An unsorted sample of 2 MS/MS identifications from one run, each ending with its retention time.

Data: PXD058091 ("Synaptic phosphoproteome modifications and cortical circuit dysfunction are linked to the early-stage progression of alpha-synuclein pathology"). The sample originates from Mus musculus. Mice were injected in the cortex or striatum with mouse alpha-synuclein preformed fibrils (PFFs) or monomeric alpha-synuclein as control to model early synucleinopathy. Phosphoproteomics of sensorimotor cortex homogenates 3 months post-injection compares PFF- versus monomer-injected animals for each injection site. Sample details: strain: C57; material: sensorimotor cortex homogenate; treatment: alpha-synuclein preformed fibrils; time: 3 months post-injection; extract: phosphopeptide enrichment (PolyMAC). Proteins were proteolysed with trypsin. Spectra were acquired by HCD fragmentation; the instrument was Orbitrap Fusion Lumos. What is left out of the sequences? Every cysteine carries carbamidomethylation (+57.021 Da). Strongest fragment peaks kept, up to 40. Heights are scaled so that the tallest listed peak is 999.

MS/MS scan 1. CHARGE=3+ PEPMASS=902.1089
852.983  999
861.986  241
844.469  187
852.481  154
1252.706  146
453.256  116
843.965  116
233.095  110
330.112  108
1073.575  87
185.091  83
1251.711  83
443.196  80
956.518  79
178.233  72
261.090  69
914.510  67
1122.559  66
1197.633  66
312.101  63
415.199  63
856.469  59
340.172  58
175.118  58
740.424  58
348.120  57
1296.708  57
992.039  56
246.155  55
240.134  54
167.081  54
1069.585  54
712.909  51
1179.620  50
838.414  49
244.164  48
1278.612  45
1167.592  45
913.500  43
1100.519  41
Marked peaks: a(2) at 233.095 | b(3)-H2O at 330.112 | y(20)-H3PO4++ at 1073.575 | b(4)-H2O at 443.196 | y(18)-H3PO4++ at 956.518 | b(2) at 261.090 | y(20)++ at 1122.559 | y(11)-H3PO4 at 1197.633 | y(16)-H3PO4++ at 856.469 | y(7)-H3PO4 at 740.424 | b(3) at 348.120 | y(12)-H3PO4 at 1296.708 | y(19)-H3PO4++ at 992.039 | y(10)-H3PO4 at 1069.585 | y(13)-H3PO4++ at 712.909 | y(7) at 838.414 | y(2) at 244.164 | y(11)-NH3 at 1278.612
What it could be:
* EMSLYASLASEKVQSLEGEKLS(ph)PK | 98%
RT: 80.2 min

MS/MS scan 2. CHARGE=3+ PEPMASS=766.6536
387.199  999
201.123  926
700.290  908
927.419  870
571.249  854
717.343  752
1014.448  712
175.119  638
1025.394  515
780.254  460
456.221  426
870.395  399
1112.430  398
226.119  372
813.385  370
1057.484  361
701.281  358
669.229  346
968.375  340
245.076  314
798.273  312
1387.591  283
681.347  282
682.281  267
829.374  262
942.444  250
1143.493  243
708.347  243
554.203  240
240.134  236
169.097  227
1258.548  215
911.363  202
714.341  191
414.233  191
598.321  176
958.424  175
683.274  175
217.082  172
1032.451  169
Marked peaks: y(3) at 387.199 | a(2) at 201.123 | y(6)-H3PO4 at 700.290 | y(9)-H3PO4 at 927.419 | y(5)-H3PO4 at 571.249 | y(10)-H3PO4 at 1014.448 | y(1) at 175.119 | y(9) at 1025.394 | y(6)-H2O at 780.254 | y(4)-H3PO4 at 456.221 | y(8)-H3PO4 at 870.395 | y(10) at 1112.430 | y(7)-H3PO4 at 813.385 | b(10) at 1057.484 | y(5) at 669.229 | y(8) at 968.375 | internal ED at 245.076 | y(6) at 798.273 | b(14) at 1387.591 | b(9) at 942.444 | y(11)-H3PO4 at 1143.493 | y(4) at 554.203 | y(7) at 911.363 | b(4) at 414.233 | b(6) at 598.321 | internal ES at 217.082
What it could be:
* DLKGPSSQEDESGGLEDS(ph)PDR | 99%
RT: 27.8 min